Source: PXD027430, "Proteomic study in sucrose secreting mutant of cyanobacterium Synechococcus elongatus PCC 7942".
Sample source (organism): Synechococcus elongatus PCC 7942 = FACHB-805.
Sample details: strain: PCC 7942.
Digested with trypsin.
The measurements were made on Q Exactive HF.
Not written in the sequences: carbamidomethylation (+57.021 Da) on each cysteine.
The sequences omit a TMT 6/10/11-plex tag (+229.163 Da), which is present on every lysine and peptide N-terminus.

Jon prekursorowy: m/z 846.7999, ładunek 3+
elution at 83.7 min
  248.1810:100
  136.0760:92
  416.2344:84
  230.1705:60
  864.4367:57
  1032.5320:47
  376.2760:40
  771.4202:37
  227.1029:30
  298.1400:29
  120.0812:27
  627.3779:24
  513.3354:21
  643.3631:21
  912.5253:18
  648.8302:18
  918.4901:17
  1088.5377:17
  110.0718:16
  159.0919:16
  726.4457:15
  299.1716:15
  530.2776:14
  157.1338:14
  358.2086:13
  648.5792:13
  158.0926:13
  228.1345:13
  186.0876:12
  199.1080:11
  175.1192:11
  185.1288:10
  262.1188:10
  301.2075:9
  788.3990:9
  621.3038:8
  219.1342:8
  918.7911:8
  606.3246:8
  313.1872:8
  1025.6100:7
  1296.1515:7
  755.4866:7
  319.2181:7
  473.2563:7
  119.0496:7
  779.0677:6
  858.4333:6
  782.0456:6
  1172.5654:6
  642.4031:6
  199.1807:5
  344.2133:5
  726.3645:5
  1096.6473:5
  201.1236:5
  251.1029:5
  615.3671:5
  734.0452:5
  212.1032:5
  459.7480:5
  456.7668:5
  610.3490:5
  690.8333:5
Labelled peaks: 376.2760 is y1+ +K | 513.3354 is y2+ +H | 627.3779 is y3+ +N | 726.4457 is y4+ +V | 912.5253 is y5+ +W | 456.7668 is y5++ | 1025.6100 is y6+ +I | 1096.6473 is y7+ +A | 344.2133 is b1+ +N | 473.2563 is b2+ +E | 530.2776 is b3+ +G | 643.3631 is b4+ +L | 771.4202 is b5+ +Q | 918.4901 is b6+ +F | 1032.5320 is b7+ +N | 610.3490 is y3-NH3+ | 615.3671 is a4+ | 298.1400 is internal PEA | 299.1716 is internal GLQ | 110.0718 is imm. H | 120.0812 is imm. F | 159.0919 is imm. W | 230.1705 is cleaved tag
Peptide call: NEGLQFNPEALAIWVNHK
Chance of being right: 0.99
Mods: only the fixed ones
Chemical formula: C111[13C]8H182N28[15N]2O31
Matched intensity: 40%
Protein's organism: Synechococcus elongatus
Precursor neutral mass: 2537.378 Da
Residues whose order the peaks leave open: P8-L11